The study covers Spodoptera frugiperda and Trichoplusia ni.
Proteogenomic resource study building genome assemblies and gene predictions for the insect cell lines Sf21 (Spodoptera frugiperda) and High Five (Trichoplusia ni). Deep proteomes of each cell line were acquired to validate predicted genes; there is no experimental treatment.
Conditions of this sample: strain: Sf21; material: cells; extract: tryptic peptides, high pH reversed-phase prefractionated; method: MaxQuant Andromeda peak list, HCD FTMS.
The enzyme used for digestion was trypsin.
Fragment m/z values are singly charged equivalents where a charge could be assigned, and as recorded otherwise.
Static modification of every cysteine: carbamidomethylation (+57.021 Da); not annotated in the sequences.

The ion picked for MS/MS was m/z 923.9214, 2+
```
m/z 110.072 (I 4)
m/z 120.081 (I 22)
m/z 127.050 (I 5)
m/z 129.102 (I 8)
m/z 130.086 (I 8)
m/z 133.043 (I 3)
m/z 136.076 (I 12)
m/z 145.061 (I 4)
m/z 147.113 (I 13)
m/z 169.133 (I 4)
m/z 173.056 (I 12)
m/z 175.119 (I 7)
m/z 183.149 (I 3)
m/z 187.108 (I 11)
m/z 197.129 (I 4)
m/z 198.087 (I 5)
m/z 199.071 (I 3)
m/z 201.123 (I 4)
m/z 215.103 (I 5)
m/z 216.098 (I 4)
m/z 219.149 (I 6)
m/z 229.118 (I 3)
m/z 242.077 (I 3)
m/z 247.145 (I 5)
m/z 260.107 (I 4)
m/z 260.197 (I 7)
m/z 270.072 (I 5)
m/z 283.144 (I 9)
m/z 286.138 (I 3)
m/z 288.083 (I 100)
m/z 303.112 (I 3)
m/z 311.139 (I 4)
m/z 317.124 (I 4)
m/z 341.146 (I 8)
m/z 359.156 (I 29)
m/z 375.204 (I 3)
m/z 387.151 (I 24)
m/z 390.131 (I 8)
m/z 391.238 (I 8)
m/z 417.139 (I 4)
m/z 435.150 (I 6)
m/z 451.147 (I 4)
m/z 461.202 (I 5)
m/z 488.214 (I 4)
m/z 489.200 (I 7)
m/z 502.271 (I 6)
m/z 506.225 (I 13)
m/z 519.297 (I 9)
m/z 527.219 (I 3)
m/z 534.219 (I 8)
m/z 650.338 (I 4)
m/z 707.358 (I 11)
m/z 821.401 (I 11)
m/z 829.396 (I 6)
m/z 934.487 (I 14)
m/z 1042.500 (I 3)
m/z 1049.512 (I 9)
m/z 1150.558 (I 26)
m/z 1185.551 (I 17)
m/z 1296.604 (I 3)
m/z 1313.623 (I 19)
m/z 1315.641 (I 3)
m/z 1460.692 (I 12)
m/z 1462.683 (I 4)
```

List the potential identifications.
1. N[Deamidated]GDVFYTDLNGMQMIK, probability 0.98

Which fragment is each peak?
y1+ 147.113
y2+ 260.197
y3+ 391.238
y4+ 519.297
y5+ 650.338
y6+ 707.358
y7+ 821.401
y8+ 934.487
y9+ 1049.512
y10+ 1150.558
y11+ 1313.623
y12+ 1460.692
b2+ 173.056
b3+ 288.083
b4+ 387.151
b5+ 534.219
y1-H2O+ 129.102
y1-NH3+ 130.086
y4-NH3+ 502.271
y11-NH3+ 1296.604
b3-H2O+ 270.072
a2+ 145.061
a4+ 359.156
a5+ 506.225
internal DV-CO 187.108
internal DL-CO 201.123
internal DV 215.103
internal VF-CO 219.149
internal DL 229.118
internal VF 247.145
internal MQ 260.107
internal FY-CO 283.144
internal NGM 303.112
internal FY 311.139
immonium F 120.081
immonium Y 136.076

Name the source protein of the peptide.
Alpha-mannosidase (LOC118275542, A0A9R0DQQ8, Spodoptera frugiperda), residues 912 to 927; number of other genes with the same peptide: 1.

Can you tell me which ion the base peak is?
The ion b3+ gives the peak at m/z 288.083; it corresponds to the first 3 residues (NGD), charge 1+.

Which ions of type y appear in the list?
y1, y2, y3, y4, y5, y6, y7, y8, y9, y10, y11 and y12.

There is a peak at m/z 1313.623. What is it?
Peak m/z 1313.623 -> y11+: the last 11 residues (YTDLNGMQMIK), charge 1+.